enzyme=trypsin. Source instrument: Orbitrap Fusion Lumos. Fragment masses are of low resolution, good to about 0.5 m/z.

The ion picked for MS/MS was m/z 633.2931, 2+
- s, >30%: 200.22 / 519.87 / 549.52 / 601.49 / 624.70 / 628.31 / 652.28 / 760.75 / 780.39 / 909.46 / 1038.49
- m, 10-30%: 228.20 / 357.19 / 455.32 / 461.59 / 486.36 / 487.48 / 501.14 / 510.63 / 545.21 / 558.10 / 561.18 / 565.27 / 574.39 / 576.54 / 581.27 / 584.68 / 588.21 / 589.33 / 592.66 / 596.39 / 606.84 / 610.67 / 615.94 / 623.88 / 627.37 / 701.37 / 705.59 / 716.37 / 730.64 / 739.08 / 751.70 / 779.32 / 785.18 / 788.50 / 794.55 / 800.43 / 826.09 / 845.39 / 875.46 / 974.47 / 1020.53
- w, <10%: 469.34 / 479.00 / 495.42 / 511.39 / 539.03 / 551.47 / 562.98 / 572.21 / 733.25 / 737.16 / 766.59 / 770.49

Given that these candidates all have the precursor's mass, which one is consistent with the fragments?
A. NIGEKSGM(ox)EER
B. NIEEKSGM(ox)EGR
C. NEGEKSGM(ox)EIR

Answer: B (NIEEKSGM(ox)EGR). Matched b and y ions: 4 for A, 12 for B and 3 for C.

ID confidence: very strong
Fragment assignments: 200.22 (a2), 228.20 (b2), 357.19 (b3), 455.32 (y8(2+)), 486.36 (b4), 519.87 (y9(2+)), 565.27 (y5), 576.54 (y10(2+)), 596.39 (b5-H2O), 624.70 (precursor-H2O(2+)), 652.28 (y6), 701.37 (b6), 780.39 (y7), 909.46 (y8), 1038.49 (y9)